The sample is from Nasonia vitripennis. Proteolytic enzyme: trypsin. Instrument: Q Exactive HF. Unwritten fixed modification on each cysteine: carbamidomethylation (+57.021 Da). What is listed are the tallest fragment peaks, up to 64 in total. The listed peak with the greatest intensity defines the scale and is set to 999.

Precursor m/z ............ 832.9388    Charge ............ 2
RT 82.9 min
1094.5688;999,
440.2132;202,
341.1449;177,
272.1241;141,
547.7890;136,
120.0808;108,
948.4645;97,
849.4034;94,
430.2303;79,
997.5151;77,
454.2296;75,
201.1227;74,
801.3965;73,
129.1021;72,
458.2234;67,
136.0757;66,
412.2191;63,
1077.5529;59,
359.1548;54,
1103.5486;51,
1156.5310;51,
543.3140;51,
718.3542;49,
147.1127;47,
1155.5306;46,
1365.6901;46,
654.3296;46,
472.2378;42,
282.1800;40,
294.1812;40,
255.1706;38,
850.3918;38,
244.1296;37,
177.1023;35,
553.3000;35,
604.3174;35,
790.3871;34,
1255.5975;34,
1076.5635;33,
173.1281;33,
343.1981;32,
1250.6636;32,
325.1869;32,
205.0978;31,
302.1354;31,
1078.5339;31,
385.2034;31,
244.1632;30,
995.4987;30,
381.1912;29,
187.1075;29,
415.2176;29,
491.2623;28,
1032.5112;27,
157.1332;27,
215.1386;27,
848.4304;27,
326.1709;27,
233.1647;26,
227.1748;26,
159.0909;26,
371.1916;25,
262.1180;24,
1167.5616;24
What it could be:
- ISVDGVPPVFYNMVK: 0.99
PTMs: none
Molecular formula: C78H121N17O21S
Precursor error: -0.8 ppm
Intensity explained: 58%
Bonds covered: 10 of 14
Protein: Peptidase A1 domain-containing protein (100114169, A0A7M7G1X4)
Taxon: Nasonia vitripennis
Measured neutral mass: 1663.863 Da
Order not shown by the fragments: I1-S2, P8-V9, N12-V14
Assignments:
120.0808 → immonium F
129.1021 → y1-18
136.0757 → immonium Y
147.1127 → y1
173.1281 → a2
187.1075 → SV internal
201.1227 → b2
272.1241 → VDG internal
282.1800 → b3-18
294.1812 → VPP internal
302.1354 → SVD internal
359.1548 → SVDG internal
371.1916 → VDGV internal
415.2176 → b4
454.2296 → b5-18
472.2378 → b5
491.2623 → y4
547.7890 → y9^2
553.3000 → b6-18
654.3296 → y5
718.3542 → PPVFYN internal
801.3965 → y6
997.5151 → y8
1077.5529 → y9-17
1094.5688 → y9
1250.6636 → y11
1365.6901 → y12
Likely interfering peptide: GFGFVCFSLAEEATK [z=2] - b2 205.0978, b3 262.1180, y8 848.4304, y9 995.4987, y10 1155.5306